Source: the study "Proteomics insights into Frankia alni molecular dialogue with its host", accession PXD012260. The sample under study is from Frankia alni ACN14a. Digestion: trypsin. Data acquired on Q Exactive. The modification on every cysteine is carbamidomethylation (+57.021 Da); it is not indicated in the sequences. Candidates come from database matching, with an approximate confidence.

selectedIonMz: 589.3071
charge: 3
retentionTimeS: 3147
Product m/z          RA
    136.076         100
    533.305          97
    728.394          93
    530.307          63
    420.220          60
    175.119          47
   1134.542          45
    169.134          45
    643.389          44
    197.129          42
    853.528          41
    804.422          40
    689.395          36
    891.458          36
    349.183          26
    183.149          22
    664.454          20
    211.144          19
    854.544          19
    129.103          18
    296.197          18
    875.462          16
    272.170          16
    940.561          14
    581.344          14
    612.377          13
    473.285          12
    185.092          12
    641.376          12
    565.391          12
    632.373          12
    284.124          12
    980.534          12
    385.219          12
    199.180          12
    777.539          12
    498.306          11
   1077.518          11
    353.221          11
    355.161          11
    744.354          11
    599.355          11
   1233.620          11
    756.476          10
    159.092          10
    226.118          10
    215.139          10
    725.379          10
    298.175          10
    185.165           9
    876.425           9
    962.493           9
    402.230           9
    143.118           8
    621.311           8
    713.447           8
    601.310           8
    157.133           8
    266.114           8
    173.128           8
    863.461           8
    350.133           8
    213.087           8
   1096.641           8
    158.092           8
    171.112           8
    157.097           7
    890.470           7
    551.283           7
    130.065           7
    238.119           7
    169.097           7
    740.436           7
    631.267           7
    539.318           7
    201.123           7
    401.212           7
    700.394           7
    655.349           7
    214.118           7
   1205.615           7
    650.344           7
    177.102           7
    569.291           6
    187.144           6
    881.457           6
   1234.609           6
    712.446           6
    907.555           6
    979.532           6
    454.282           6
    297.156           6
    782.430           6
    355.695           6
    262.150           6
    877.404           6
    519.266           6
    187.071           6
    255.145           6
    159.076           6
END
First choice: RIDLTEYADGVLASSR, probability 99%
Formula: C75H124N22O27; Precursor mass error: -0.7 ppm; Intensity explained: 51%; Bonds covered: 13 of 15; Species: Frankia alni; Residues whose order the peaks leave open: R1-D3
Annotation: internal GV-CO (129.10) | imm(Y) (136.08) | internal GV (157.10) | y1-NH3 (158.09) | internal AS (159.08) | y1 (175.12) | internal AD (187.07) | internal LT-CO (187.14) | internal LT-H2O (197.13) | internal LT (215.14) | y2 (262.15) | y3 (349.18) | internal YAD (350.13) | b6-H2O++ (355.70) | b3 (385.22) | y4 (420.22) | b4 (498.31) | y5 (533.31) | b5-H2O (581.34) | b5 (599.36) | y6 (632.37) | y7 (689.40) | b6 (728.39) | y8 (804.42) | a7 (863.46) | y9 (875.46) | b7 (891.46) | b8 (962.49) | b9 (1077.52) | b10 (1134.54) | a11 (1205.62) | b11 (1233.62)
Apparently also in the isolation window: ETAAPVVGVSPIIGGAAVR (3+), giving y5 (473.29) | y6 (530.31) | b6 (569.29) | y7 (643.39) | b8 (725.38) | y8 (756.48) | y9 (853.53) | y10 (940.56)